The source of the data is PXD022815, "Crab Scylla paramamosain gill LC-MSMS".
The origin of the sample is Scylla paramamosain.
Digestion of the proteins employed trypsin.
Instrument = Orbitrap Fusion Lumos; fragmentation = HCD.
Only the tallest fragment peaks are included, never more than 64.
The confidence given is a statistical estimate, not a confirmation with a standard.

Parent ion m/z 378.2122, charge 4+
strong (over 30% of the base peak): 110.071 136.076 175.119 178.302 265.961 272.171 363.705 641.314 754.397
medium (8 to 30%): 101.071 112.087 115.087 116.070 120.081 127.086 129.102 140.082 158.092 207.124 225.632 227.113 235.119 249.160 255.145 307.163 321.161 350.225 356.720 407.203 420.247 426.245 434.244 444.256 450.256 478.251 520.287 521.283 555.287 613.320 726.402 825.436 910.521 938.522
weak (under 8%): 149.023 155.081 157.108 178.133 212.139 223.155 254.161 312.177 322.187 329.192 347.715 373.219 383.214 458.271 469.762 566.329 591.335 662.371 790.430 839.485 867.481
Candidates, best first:
  LYSRPHLAQATPR 0.99
Mods: none
Calculated mass: 1508.8212 Da
Precursor error: -1.0 ppm
Explained intensity: 57%
Backbone bonds with an ion: 8 of 12
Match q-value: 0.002
Observed mass: 1508.820 Da
Termini: one end was not made by the enzyme
Residues the ladder does not order: L1-R4, P5-H6
Fragment assignments:
  175.119 y(1)
  272.171 y(2)
  373.219 y(3)
  444.256 y(4)
  520.287 b(4)
  754.397 b(6)
  867.481 b(7)
  434.244 b(7)^2
  938.522 b(8)
  469.762 b(8)^2
  157.108 y(1)-H2O
  158.092 y(1)-NH3
  254.161 y(2)-H2O
  255.145 y(2)-NH3
  426.245 y(4)-H2O
  555.287 y(5)-NH3
  249.160 a(2)
  726.402 a(6)
  839.485 a(7)
  910.521 a(8)
  207.124 int(PH-CO)
  235.119 int(PH)
  322.187 int(HLA)
  407.203 int(YSR)
  478.251 int(SRPH)
  101.071 immonium Q
  110.071 immonium H
  112.087 immonium R-NH3
  136.076 immonium Y